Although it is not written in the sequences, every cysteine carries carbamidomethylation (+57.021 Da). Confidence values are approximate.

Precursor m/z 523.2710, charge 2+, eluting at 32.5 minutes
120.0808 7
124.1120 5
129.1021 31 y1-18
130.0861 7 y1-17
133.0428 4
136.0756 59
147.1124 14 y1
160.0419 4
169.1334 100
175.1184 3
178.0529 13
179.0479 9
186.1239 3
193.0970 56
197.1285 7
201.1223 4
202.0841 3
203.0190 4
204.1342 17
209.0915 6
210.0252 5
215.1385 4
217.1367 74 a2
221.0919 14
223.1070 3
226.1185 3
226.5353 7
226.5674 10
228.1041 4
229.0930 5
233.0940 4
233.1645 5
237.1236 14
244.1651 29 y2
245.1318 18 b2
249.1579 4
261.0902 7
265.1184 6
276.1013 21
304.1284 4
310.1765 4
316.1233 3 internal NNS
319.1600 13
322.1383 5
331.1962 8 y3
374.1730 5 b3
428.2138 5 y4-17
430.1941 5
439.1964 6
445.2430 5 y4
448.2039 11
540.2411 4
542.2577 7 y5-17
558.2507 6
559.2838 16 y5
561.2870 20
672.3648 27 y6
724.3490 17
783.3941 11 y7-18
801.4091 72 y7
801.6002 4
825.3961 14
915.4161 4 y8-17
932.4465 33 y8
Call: LMELNNSPK
Certainty: firm
Molecular formula: C44H76N12O15S; Theoretical neutral mass: 1044.5274 Da; Explained intensity: 41%; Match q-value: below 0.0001; Source protein: DNA polymerase III PolC-type (polC, H9UEM6); Protein positions: 1277-1285; Order not fixed by the main ion series: none
Looks chimeric with: GYTYIEDGK/2 at m/z 523.25, with y2 (204.13) | b2 (221.09) | y3 (319.16) | b3 (322.14) | y4 (448.20) | y5 (561.29) | y6 (724.35) | y7 (825.40)

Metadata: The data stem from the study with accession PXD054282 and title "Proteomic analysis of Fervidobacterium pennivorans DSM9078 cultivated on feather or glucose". Sample species: Fervidobacterium pennivorans DSM 9078. Experimental condition: strain: DSM 9078; genome: CP003260. Proteins were subjected to digestion with trypsin. For these measurements the instrument was Orbitrap Exploris 480.